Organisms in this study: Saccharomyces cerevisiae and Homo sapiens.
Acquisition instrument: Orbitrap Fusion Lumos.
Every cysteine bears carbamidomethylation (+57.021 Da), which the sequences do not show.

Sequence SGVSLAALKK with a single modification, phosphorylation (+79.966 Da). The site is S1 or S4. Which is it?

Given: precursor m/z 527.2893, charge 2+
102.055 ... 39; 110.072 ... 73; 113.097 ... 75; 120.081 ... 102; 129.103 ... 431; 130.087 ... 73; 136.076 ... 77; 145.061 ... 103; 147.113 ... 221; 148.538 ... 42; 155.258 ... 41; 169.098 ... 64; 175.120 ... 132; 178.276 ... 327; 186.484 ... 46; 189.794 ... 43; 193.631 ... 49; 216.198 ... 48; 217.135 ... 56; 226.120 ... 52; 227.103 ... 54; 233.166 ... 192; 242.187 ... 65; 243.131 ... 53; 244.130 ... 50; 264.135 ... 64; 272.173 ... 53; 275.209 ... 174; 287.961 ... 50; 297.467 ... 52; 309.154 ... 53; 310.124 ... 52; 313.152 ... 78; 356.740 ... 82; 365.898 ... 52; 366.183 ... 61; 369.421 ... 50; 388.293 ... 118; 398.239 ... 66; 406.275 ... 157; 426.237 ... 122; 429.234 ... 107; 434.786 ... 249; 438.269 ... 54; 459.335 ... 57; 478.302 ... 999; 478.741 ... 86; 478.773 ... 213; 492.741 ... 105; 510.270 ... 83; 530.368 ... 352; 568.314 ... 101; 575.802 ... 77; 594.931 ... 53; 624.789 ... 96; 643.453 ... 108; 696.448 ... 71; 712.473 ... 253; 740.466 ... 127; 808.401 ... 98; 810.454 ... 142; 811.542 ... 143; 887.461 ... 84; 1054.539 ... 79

For b2 at 145.061, b3 at 244.130 and y7 at 810.454, S4 gives a match and placement on S1 gives none. Site assignment: S4 (SGVS[Phospho]LAALKK).

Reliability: 0.99
Peak labels:
147.113	y1
275.209	y2
388.293	y3
459.335	y4
530.368	y5
643.453	y6
810.454	y7
145.061	b2
244.130	b3
129.103	y1-H2O
130.087	y1-NH3
712.473	y7-H3PO4
356.740	y7-H3PO4++
811.542	y8-H3PO4
406.275	y8-H3PO4++
434.786	y9-H3PO4++
226.120	b3-H2O
313.152	b4-H3PO4
426.237	b5-H3PO4
568.314	b7-H3PO4
478.302	precursor-H3PO4++
242.187	LK internal